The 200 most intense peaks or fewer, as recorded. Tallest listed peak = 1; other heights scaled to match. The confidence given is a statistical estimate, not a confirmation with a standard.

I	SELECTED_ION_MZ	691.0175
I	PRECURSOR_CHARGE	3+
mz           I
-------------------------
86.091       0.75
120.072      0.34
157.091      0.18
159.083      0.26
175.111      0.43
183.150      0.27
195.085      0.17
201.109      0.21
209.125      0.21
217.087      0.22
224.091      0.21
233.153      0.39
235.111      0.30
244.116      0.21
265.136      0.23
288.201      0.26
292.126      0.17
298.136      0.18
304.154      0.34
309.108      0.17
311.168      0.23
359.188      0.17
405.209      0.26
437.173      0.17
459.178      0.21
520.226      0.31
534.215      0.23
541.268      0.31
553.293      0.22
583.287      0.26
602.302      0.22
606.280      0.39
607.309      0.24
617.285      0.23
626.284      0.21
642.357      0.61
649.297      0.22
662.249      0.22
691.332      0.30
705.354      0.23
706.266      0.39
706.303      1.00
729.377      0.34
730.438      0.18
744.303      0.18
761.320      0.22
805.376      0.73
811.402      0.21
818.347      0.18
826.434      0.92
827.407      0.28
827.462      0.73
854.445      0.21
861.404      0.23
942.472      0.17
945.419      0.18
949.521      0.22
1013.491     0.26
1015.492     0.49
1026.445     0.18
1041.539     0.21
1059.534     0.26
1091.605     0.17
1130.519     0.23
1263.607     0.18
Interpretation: YGAASGVVPGSLWPSPEQLR [high, 90%]
Formula: C94H143N25O28; Explained intensity: 19%; Order not shown by the fragments: Y1-A3, A4-V7, P9-L12, P16-Q18, L19-R20
Interpreted peaks:
y2	288.201
b3	292.126
y7-NH3²⁺	405.209
b7	606.280
y5	642.357
b8	705.354
y6	729.377
y7	826.434
b12-H2O	1041.539
b12	1059.534

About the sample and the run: Species sampled: Homo sapiens. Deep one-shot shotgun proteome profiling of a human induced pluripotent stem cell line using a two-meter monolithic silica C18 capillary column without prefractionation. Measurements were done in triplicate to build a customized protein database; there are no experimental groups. Recorded for this sample: strain: induced pluripotent stem cell line 606A1, passage 46; material: cell lysate. The digestion used trypsin. Acquisition instrument: TripleTOF 5600.